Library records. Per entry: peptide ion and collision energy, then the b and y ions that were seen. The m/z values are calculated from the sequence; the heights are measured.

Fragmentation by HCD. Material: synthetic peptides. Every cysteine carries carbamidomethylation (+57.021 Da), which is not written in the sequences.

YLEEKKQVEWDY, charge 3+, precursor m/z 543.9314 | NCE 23
    182.081: I = 63 "y1"
    277.155: I = 15 "b2"
    297.108: I = 12 "y2"
    406.197: I = 2 "b3"
    483.187: I = 2 "y3"
    509.782: I = 2 "b8^2"
    535.240: I = 2 "b4"
    574.303: I = 6 "b9^2"
    612.798: I = 2 "y9^2"
    667.343: I = 7 "b10^2"
    677.320: I = 23 "y10^2"
    724.856: I = 100 "b11^2"
    733.862: I = 11 "y11^2"

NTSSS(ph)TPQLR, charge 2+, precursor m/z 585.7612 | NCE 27
    175.119: I = 21 "y1"
    216.098: I = 100 "b2"
    288.203: I = 9 "y2"
    303.130: I = 9 "b3"
    478.216: I = 12 "y8^2"
    513.314: I = 94 "y4"
    528.740: I = 18 "y9^2"
    614.362: I = 32 "y5"
    781.360: I = 22 "y6"
    868.392: I = 25 "y7"
    955.424: I = 87 "y8"

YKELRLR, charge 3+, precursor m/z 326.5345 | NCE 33
    175.119: I = 67 "y1"
    279.198: I = 68 "y4^2"
    288.203: I = 24 "y2"
    343.719: I = 45 "y5^2"
    407.767: I = 100 "y6^2"
    557.388: I = 4 "y4"

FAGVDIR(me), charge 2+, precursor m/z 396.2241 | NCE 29
    189.135: I = 22 "y1"
    219.113: I = 23 "b2"
    276.134: I = 7 "b3"
    302.219: I = 100 "y2"
    322.690: I = 2 "y6^2"
    417.246: I = 14 "y3"
    490.230: I = 2 "b5"
    516.314: I = 2 "y4"
    573.336: I = 86 "y5"
    644.373: I = 47 "y6"

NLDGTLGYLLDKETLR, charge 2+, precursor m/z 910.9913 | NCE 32
    175.119: I = 19 "y1"
    228.134: I = 39 "b2"
    343.161: I = 7 "b3"
    389.251: I = 16 "y3"
    494.295: I = 6 "y8^2"
    501.230: I = 9 "b5"
    518.293: I = 19 "y4"
    604.338: I = 10 "y10^2"
    646.388: I = 41 "y5"
    660.880: I = 12 "y11^2"
    671.336: I = 5 "b7"
    711.404: I = 8 "y12^2"
    739.914: I = 32 "y13^2"
    761.415: I = 27 "y6"
    797.428: I = 27 "y14^2"
    834.399: I = 5 "b8"
    853.970: I = 8 "y15^2"
    874.499: I = 35 "y7"
    987.583: I = 50 "y8"
    1150.647: I = 28 "y9"
    1207.668: I = 100 "y10"
    1320.752: I = 52 "y11"
    1421.800: I = 11 "y12"
    1478.821: I = 18 "y13"
    1593.848: I = 24 "y14"

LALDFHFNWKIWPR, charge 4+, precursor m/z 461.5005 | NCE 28
    175.119: I = 6 "y1"
    185.128: I = 41 "b2"
    272.172: I = 16 "y2"
    286.171: I = 5 "y4^2"
    350.219: I = 6 "y5^2"
    413.239: I = 3 "b4"
    428.565: I = 19 "y9^3"
    443.258: I = 8 "y6^2"
    458.251: I = 45 "y3"
    477.588: I = 30 "y10^3"
    500.280: I = 16 "y7^2"
    515.930: I = 36 "y11^3"
    553.625: I = 100 "y12^3"
    571.335: I = 65 "y4"
    573.814: I = 42 "y8^2"
    577.304: I = 98 "y13^3"
    636.830: I = 3 "b10^2"
    642.343: I = 61 "y9^2"
    699.430: I = 12 "y5"
    715.878: I = 31 "y10^2"
    773.391: I = 71 "y11^2"
    829.933: I = 7 "y12^2"
    999.552: I = 10 "y7"
    1146.621: I = 6 "y8"

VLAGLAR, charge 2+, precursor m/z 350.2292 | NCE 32
    175.119: I = 72 "y1"
    213.160: I = 12 "b2"
    246.156: I = 6 "y2"
    359.240: I = 8 "y3"
    416.262: I = 20 "y4"
    487.299: I = 100 "y5"
    600.383: I = 31 "y6"

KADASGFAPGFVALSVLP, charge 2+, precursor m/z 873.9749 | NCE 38
    116.071: I = 41 "y1"
    200.139: I = 2 "b2"
    229.155: I = 28 "y2"
    315.166: I = 4 "b3"
    386.203: I = 5 "b4"
    423.211: I = 6 "b9^2"
    451.722: I = 19 "b10^2"
    473.235: I = 5 "b5"
    525.256: I = 41 "b11^2"
    530.257: I = 4 "b6"
    574.790: I = 20 "b12^2"
    610.309: I = 6 "b13^2"
    677.325: I = 21 "b7"
    748.362: I = 98 "b8"
    845.415: I = 3 "b9"
    902.437: I = 63 "b10"
    1049.505: I = 100 "b11"
    1148.573: I = 26 "b12"
    1219.611: I = 18 "b13"

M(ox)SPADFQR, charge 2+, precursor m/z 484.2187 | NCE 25
    175.119: I = 4 "y1"
    235.075: I = 58 "b2"
    303.178: I = 4 "y2"
    332.127: I = 1 "b3"
    367.185: I = 72 "y6^2"
    403.165: I = 2 "b4"
    410.701: I = 2 "y7^2"
    450.246: I = 11 "y3"
    518.192: I = 2 "b5"
    565.273: I = 11 "y4"
    636.310: I = 10 "y5"
    733.363: I = 100 "y6"
    820.395: I = 7 "y7"

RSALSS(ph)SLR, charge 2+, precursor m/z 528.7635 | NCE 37
    175.119: I = 100 "y1"
    244.140: I = 6 "b2"
    288.203: I = 14 "y2"
    315.178: I = 12 "b3"
    375.235: I = 20 "y3"
    428.262: I = 34 "b4"

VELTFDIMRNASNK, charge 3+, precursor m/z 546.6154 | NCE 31
    147.113: I = 14 "y1"
    229.118: I = 52 "b2"
    261.156: I = 7 "y2"
    342.202: I = 4 "b3"
    348.188: I = 4 "y3"
    419.225: I = 1 "y4"
    443.250: I = 1 "b4"
    467.250: I = 8 "y8^2"
    524.764: I = 7 "y9^2"
    533.268: I = 1 "y5"
    598.298: I = 27 "y10^2"
    648.822: I = 50 "y11^2"
    689.369: I = 4 "y6"
    705.364: I = 100 "y12^2"
    769.885: I = 40 "y13^2"
    820.409: I = 7 "y7"
    933.493: I = 3 "y8"
    1048.520: I = 6 "y9"
    1195.589: I = 4 "y10"
    1296.636: I = 2 "y11"